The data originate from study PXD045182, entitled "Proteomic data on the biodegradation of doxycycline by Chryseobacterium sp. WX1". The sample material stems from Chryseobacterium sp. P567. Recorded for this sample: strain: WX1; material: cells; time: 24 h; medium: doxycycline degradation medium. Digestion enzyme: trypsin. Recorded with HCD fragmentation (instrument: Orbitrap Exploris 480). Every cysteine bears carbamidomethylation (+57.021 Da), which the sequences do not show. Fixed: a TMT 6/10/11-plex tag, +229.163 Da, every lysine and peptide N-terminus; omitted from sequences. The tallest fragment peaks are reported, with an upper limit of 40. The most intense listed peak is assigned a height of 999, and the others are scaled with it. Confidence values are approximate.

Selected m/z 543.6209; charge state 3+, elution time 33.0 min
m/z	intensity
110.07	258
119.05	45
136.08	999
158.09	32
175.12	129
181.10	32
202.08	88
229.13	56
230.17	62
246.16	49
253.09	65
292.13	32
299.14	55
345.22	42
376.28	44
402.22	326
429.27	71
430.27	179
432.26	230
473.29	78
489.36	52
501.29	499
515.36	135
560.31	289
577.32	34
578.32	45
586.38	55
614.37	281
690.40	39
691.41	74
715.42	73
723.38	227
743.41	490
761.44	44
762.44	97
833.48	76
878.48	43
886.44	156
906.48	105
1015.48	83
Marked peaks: 175.12 -> y1 +R; 246.16 -> y2 +A; 345.22 -> y3 +V; 432.26 -> y4 +S; 560.31 -> y5 +Q; 723.38 -> y6 +Y; 886.44 -> y7 +Y; 1015.48 -> y8 +E; 402.22 -> b2 +GD; 501.29 -> b3 +V; 614.37 -> b4 +I; 743.41 -> b5 +E; 906.48 -> b6 +Y; 158.09 -> y1-NH3; 229.13 -> y2-NH3; 473.29 -> a3; 586.38 -> a4; 715.42 -> a5; 878.48 -> a6; 292.13 -> internal YQ; 136.08 -> Imm-Y; 230.17 -> cleaved tag
Interpretation: GDVIEYYQSVAR - 0.99
PTMs: only the fixed ones | Molecular formula: C70[13C]4H114N17[15N]O23 | Monoisotopic mass: 1627.8409 Da | Mass error: -0.0 ppm | Explained intensity: 75%